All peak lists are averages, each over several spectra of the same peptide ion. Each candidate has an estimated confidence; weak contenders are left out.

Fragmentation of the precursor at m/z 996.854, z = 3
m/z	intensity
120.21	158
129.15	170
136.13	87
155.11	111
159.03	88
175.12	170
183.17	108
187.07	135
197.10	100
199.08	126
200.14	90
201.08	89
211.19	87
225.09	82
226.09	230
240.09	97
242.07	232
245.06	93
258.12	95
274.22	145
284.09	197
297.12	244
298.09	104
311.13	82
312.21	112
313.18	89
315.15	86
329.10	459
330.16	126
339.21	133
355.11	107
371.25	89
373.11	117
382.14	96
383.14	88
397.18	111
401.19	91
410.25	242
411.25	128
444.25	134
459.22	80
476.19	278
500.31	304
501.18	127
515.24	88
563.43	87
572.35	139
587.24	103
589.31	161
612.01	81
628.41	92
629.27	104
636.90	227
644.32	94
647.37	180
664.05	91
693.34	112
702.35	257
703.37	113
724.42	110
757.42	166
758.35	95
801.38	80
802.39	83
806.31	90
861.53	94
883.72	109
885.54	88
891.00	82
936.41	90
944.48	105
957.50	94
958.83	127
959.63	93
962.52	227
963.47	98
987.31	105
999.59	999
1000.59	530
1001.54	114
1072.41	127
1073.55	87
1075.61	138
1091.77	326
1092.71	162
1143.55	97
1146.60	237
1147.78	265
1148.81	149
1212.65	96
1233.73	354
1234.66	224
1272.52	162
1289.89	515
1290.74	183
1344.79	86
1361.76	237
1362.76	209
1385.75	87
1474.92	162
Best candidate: ADGEQKPFAQAELQLQ[Deamidated]SFPTVLLFPGR (55%); ADGEQKPFAQAELQ[Deamidated]LQSFPTVLLFPGR (45%)
Too few site-determining ions to place the modification firmly.
Labelled peaks under the best match: 159.03 (a2), 175.12 (y1), 187.07 (b2), 226.09 (b3-H2O), 311.13 (y3-H2O), 315.15 (b6^2), 329.10 (y3), 355.11 (b4-H2O), 373.11 (b4), 401.19 (y7^2), 459.22 (y4-NH3), 476.19 (y4), 500.31 (y9^2), 572.35 (b11^2 or y5-NH3), 589.31 (y5), 629.27 (b6), 636.90 (b12^2), 693.34 (b13^2), 702.35 (y6), 703.37 (y6+i), 757.42 (b14^2), 801.38 (y7), 802.39 (y14^2), 944.48 (b9), 999.59 (y9), 1000.59 (y9+i), 1072.41 (b10), 1073.55 (b10+i), 1143.55 (b11), 1146.60 (y10), 1233.73 (y11), 1234.66 (y11+i), 1272.52 (b12), 1362.76 (y12)

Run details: The biological source of the sample is Zea mays. The peptide ions were fragmented by HCD. Low-resolution MS/MS; allow 0.5 m/z on fragment masses.